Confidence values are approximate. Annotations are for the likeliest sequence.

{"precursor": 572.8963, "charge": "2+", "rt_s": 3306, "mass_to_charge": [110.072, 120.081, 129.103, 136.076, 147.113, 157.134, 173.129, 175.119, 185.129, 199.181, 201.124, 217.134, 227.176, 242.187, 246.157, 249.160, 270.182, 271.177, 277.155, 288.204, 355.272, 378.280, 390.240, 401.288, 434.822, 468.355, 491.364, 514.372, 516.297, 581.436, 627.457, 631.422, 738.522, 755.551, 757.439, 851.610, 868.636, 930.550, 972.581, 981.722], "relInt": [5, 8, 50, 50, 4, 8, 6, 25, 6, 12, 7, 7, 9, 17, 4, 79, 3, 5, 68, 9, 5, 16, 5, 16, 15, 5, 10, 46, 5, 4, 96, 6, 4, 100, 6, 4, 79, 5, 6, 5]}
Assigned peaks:
175.119 y1 +R
288.204 y2 +L
401.288 y3 +L
514.372 y4 +L
627.457 y5 +L
755.551 y6 +K
378.280 y6^2
868.636 y7 +I
434.822 y7^2
981.722 y8 +L
491.364 y8^2
277.155 b2 +YL
390.240 b3 +I
631.422 b5 +KL
271.177 y2-NH3
738.522 y6-NH3
851.610 y7-NH3
249.160 a2
199.181 LI-CO internal
227.176 LI internal
242.187 IK internal
355.272 LIK internal
468.355 LIKL internal
136.076 imm. Y
First choice: YLIKLLLLR
Assignment confidence: firm, 99%
Next best: -
Monoisotopic mass: 1143.7744 Da | Precursor mass error: +3.2 ppm | Taxon: Homo sapiens | Observed mass: 1143.778 Da | Order not fixed by the main ion series: none

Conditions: The sample was sourced from Homo sapiens. The digest was prepared with trypsin. The spectra were recorded with HCD fragmentation.